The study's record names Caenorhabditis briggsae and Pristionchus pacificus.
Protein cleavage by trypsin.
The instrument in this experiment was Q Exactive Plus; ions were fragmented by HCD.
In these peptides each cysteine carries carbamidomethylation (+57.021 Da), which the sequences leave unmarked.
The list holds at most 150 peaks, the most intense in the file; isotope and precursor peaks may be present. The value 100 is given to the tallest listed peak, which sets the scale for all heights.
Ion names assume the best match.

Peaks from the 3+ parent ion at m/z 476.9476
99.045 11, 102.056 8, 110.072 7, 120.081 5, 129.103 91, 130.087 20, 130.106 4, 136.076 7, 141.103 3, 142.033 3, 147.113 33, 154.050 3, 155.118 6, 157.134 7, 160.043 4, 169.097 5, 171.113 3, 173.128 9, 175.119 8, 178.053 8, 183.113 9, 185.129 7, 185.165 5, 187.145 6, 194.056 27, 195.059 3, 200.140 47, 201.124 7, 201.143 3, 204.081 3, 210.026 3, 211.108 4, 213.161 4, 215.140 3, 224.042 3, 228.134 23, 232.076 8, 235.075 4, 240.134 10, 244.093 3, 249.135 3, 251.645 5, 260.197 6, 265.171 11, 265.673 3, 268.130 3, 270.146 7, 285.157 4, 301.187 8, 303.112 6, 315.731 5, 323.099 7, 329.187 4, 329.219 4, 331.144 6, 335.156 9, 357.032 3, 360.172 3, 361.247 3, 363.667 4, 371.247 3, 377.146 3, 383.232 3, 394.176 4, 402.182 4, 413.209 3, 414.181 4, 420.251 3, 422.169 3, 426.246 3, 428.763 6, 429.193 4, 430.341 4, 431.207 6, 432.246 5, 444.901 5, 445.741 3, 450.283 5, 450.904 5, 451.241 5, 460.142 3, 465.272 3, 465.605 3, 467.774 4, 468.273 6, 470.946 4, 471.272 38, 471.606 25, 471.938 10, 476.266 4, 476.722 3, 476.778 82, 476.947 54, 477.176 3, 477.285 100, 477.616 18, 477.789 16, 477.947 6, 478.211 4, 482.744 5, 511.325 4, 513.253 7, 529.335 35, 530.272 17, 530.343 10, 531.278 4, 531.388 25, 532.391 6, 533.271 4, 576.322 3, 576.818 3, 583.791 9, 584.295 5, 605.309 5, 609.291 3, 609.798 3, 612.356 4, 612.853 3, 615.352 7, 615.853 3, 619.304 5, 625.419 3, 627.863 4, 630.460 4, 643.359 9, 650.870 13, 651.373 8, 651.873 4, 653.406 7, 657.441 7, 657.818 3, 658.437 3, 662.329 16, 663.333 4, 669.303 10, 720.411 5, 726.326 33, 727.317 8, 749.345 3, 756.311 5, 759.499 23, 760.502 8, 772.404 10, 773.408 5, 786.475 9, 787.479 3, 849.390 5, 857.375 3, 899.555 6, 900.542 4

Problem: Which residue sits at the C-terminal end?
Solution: Residue: lysine (K).

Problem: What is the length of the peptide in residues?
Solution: Its length is 13 residues.

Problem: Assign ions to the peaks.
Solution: 147.11 y1, 260.20 y2, 361.25 y3, 529.34 y5, 265.17 y5++, 329.22 y6++, 786.48 y7, 899.56 y8, 450.28 y8++, 615.35 y11++, 650.87 y12++, 200.14 b2, 360.17 b3, 431.21 b4, 530.27 b5, 643.36 b6, 772.40 b7, 129.10 y1-H2O, 130.09 y1-NH3, 511.33 y5-H2O, 183.11 b2-NH3, 414.18 b4-NH3, 513.25 b5-NH3, 576.32 b11-H2O++, 470.95 precursor-H2O+++, 471.27 precursor-NH3+++, 476.95 precursor+++, 270.15 int(PAT), 303.11 int(ACA), 331.14 int(CAV), 383.23 int(PATI), 402.18 int(ACAV), 102.06 immonium E, 130.11 y1-H2O iso1, 201.14 b2 iso1, 265.67 y5++ iso1, 471.61 precursor-NH3+++ iso1, 471.94 precursor-NH3+++ iso2, 530.34 y5 iso1, 531.28 b5 iso1, 615.85 y11++ iso1, 651.37 y12++ iso1, 651.87 y12++ iso2, 773.41 b7 iso1, 787.48 y7 iso1

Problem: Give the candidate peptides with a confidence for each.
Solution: KACAVLEKPATIK
P(correct): 99%

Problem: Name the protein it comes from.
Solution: 40S ribosomal protein S15 (WBGene00112572, A0A8R1UIG4, Pristionchus pacificus), residues 71 to 83.